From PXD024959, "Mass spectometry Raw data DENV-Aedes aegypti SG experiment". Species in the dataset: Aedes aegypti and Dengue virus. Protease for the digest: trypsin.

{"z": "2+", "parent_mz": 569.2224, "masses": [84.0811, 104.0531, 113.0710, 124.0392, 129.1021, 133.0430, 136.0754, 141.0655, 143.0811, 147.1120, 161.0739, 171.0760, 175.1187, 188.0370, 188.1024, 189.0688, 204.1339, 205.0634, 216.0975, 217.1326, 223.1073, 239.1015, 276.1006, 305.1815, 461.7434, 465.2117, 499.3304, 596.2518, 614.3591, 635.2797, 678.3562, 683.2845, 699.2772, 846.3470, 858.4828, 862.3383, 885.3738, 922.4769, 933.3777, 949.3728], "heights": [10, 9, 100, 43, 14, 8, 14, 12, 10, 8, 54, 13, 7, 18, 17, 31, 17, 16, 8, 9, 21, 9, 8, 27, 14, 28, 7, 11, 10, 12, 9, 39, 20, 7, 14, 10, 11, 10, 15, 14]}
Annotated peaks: 147.1120 is y(1) +K; 204.1339 is y(2) +G; 305.1815 is y(3) +T; 465.2117 is y(4) +C(cam); 596.2518 is y(5) +M; 683.2845 is y(6) +S; 846.3470 is y(7) +Y; 933.3777 is y(8) +S; 205.0634 is b(2) +GM(ox); 129.1021 is y(1)-H2O; 141.0655 is b(2)-CH4SO; 84.0811 is immonium K-NH3; 104.0531 is immonium M; 133.0430 is immonium C(cam); 136.0754 is immonium Y
Best hit: GM(ox)SYSMC(cam)TGK (probable, 95%)
Mods: oxidation on M2 and carbamidomethylation on C7
Elemental formula: C44H72N12O17S3
Precursor error: +0.2 ppm
Neutral mass: 1136.430 Da
Order not fixed by the main ion series: G1-M2